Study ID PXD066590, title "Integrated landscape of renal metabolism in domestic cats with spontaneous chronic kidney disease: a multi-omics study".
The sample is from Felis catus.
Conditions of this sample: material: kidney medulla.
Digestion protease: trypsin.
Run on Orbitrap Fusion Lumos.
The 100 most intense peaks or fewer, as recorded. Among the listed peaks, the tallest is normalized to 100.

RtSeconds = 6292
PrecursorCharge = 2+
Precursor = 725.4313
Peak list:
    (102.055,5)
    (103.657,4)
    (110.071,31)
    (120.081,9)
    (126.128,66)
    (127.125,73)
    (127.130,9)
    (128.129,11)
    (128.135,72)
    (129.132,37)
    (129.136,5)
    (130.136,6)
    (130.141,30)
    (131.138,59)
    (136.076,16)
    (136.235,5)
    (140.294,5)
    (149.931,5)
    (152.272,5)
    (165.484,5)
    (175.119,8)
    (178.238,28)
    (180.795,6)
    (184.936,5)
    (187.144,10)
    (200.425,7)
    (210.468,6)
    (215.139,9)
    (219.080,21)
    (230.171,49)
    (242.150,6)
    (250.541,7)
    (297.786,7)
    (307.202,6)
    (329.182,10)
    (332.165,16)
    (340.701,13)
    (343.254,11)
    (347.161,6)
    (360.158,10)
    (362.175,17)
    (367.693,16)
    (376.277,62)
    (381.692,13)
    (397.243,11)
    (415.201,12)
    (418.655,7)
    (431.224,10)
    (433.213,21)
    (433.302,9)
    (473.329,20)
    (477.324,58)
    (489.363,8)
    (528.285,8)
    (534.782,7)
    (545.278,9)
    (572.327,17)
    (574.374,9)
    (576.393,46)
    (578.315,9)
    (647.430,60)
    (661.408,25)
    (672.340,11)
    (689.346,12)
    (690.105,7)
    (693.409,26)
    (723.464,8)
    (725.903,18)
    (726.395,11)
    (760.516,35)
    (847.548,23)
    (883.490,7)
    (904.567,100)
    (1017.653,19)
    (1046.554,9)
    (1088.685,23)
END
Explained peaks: y1 at 376.277, y2 at 477.324, y3 at 576.393, y4 at 647.430, y5 at 760.516, y6 at 847.548, y7 at 904.567, y8 at 1017.653, y9 at 1088.685, b2 at 215.139, b3 at 362.175, b4 at 433.213, b4-H2O at 415.201, b5-H2O at 528.285, b7-H2O at 672.340, a2 at 187.144, internal M(ox)A at 219.080, internal ALG at 242.150, internal ALGS at 329.182, internal LM(ox)A at 332.165, tag ion at 230.171, reporter ion at 126.128, reporter ion at 127.125, reporter ion at 127.130, reporter ion at 128.129, reporter ion at 128.135, reporter ion at 129.132, reporter ion at 129.136, reporter ion at 130.136, reporter ion at 130.141, reporter ion at 131.138
Best candidate: TLM(ox)ALGSLAVTK(tmt)
Match confidence: firm
PTMs: oxidation on M3 and a TMT 6/10/11-plex tag on K12
Formula: C61[13C]4H117N14[15N]O19S
Monoisotopic mass: 1448.8475 Da
Mass error: +0.3 ppm
Neutral mass: 1448.848 Da
Order not fixed by the main ion series: T1-L2